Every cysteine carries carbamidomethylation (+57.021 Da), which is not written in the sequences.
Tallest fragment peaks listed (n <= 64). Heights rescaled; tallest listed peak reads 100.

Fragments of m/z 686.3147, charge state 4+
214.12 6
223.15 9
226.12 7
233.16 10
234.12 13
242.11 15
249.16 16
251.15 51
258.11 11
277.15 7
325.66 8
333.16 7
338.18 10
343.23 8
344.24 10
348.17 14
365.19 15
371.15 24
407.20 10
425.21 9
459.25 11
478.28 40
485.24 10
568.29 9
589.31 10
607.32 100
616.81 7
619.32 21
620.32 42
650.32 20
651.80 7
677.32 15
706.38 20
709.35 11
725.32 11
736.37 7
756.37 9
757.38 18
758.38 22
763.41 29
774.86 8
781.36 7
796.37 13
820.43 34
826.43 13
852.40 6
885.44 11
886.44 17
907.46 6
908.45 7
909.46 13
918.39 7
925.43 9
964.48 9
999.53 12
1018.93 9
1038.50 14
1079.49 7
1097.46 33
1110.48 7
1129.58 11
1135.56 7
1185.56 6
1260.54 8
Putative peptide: LHSSPQMAAQHNM[Oxidation]VDDGSGGVEIW[Trp->Kynurenin]R (confidence 85%)
Mods: oxidation on M13 and oxidation to kynurenine on W24
Cleavages seen: 17 of 24
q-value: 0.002
Protein: Scinderin (Scin, Q60604)
Measured neutral mass: 2741.230 Da
Residues the ladder does not order: L1-H2, P5-Q6, A9-N12, W24-R25
Assignments:
365.19,y2
478.28,y3
607.32,y4
706.38,y5
763.41,y6
820.43,y7
907.46,y8
964.48,y9
251.15,b2
338.18,b3
425.21,b4
650.32,b6
325.66,b6++
781.36,b7
852.40,b8
651.80,b12++
725.32,b13++
774.86,b14++
918.39,b17++
1018.93,b20++
348.17,y2-NH3
589.31,y4-H2O
407.20,b4-H2O
223.15,a2
214.12,internal GGV
226.12,internal PQ

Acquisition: The sample originates from Mus musculus. Sample details: strain: Pkd1 flox/flox; Pax8rtTA; TetOCre; material: primary kidney cell culture; extract: anti-Anks3 immunoprecipitate, 75 kDa gel band. Protein digestion was performed with trypsin. MS used: Q Exactive Plus.